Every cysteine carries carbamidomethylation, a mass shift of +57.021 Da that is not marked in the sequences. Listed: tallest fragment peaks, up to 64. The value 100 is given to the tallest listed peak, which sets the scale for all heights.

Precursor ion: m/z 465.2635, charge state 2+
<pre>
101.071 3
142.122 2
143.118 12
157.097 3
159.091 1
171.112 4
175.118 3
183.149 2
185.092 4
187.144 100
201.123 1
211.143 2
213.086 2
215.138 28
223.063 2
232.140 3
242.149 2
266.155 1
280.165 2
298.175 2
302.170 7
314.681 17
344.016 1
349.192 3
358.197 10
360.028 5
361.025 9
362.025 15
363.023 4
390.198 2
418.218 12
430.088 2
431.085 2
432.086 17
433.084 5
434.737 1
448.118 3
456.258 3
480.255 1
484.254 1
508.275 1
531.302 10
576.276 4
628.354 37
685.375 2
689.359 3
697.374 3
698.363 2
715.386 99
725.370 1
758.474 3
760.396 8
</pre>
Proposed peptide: TISPLWGR
Certainty: high, 99%
Other possibilities: none close
PTMs: none
Calculated mass: 928.5131 Da
Explained intensity: 75%
Stretches of unproven order: T1-I2
Fragment assignments:
157.097: internal SP-CO
159.091: W immonium
175.118: y1
183.149: internal PL-CO
185.092: internal SP
187.144: a2
201.123: internal IS
211.143: internal PL
215.138: b2
232.140: y2
266.155: y4²⁺
280.165: internal ISP-H2O
298.175: internal ISP
302.170: b3
314.681: y5²⁺
349.192: y6-H2O²⁺
358.197: y6²⁺
418.218: y3
456.258: p-H2O²⁺
484.254: internal SPLW
531.302: y4
628.354: y5
697.374: y6-H2O
698.363: y6-NH3
715.386: y6

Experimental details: The sample analysed here came from Arabidopsis thaliana. Sample details: material: seedlings, MIK2-HA gel band; genotype: 35S::MIK2-HA overexpression; time: 2 weeks; medium: 1/2 MS plates; extract: anti-HA immunoprecipitation, in-gel trypsin digest. Protease used: trypsin. Setup: Orbitrap Fusion Lumos, HCD.